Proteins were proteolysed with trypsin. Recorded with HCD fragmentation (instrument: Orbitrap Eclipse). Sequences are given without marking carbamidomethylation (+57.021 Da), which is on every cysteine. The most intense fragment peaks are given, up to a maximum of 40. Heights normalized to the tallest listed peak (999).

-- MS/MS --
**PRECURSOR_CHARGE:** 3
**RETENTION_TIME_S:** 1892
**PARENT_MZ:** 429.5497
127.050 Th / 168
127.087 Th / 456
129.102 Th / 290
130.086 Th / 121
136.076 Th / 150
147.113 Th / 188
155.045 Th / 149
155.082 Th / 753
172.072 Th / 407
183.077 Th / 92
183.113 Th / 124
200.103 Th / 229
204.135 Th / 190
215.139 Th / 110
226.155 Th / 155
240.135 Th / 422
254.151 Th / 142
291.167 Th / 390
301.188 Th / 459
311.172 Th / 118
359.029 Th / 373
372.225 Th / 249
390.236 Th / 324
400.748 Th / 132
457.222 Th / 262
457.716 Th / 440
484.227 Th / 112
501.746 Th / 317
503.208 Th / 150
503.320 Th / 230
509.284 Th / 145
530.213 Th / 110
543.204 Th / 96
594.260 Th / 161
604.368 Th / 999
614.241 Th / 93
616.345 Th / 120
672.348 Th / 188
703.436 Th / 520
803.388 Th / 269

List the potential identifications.
GNIAQMYHAPGK, probability 0.99

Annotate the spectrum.
y1 (147.113) | y2 (204.135) | y3 (301.188) | y4 (372.225) | y5 (509.284) | y6 (672.348) | y7 (803.388) | y9++ (501.746) | b2 (172.072) | y1-H2O (129.102) | y1-NH3 (130.086) | y8-NH3++ (457.716) | b2-NH3 (155.045) | internal-MYHA (503.208) | immonium Y (136.076)

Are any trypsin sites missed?
No missed cleavages.

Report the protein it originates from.
Periodic tryptophan protein 2 homolog (I79_006855, G3H8W8), residues 1178 to 1189 (other genes whose proteins hold it: 1).